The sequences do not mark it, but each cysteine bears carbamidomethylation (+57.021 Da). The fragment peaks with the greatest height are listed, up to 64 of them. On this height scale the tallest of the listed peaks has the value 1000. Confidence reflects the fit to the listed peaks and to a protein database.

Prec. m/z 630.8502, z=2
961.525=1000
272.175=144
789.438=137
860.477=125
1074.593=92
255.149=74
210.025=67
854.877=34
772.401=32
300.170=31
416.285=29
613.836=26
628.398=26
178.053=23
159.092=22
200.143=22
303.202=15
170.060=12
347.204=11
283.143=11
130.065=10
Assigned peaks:
303.202,y3 +GVK
416.285,y4 +L
789.438,y8
860.477,y9 +A
961.525,y10 +T
300.170,b2 +WL
272.175,a2
159.092,imm(W)
Best candidate: WLTANASTLGVK, 90%
Chemical formula: C57H93N15O17
Precursor mass error: -1.2 ppm
Share of listed intensity explained: 77%
Backbone bonds with an ion: 5 of 11
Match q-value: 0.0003
Protein match: Conserved secreted protein (CMN_00466, A0AAI8ZGD3)
Protein positions: 210-221
Organism: Clavibacter nebraskensis

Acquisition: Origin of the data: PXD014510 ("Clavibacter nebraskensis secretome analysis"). This one is from Clavibacter nebraskensis NCPPB 2581. Experimental condition: material: bacterial secretome; strain: DOAB232 (weakly aggressive); medium: tomato xylem sap (non-host). The protein sample was treated with trypsin for digestion. Spectrometer: Q Exactive.